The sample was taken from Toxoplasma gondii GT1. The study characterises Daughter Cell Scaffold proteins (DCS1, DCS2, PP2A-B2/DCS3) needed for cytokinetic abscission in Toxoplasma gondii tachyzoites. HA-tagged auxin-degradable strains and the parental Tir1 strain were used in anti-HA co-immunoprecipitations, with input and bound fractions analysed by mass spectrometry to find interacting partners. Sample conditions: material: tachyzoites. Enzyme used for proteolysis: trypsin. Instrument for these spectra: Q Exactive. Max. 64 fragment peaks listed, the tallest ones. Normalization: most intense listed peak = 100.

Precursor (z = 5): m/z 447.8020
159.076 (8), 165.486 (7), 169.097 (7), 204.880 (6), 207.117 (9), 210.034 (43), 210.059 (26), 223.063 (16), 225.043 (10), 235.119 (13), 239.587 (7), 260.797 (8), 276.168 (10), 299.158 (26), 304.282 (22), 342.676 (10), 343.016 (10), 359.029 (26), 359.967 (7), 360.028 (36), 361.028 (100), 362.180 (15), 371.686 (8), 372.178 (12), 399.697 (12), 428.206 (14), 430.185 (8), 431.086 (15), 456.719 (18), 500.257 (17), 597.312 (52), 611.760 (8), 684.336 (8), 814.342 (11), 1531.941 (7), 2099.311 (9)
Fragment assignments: 159.08 (b2); 207.12 (y3^2); 276.17 (y2); 299.16 (y5^2); 342.68 (y6^2); 362.18 (y7-H2O^2); 372.18 (internal PHH); 399.70 (y8^2); 428.21 (y9^2); 456.72 (y10^2); 500.26 (y4); 597.31 (y5); 611.76 (b11^2); 684.34 (y6)
Candidates, best first:
1. SAYPHHPTEDSTGGGGSPSHTR, probability 0.90
Theoretical neutral mass: 2233.9737 Da; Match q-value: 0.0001; From protein: Transmembrane protein (TGGT1_247520, S7V1J0); Position in protein: 228-249; Residues the ladder does not order: S1-A2, Y3-S11, T21-R22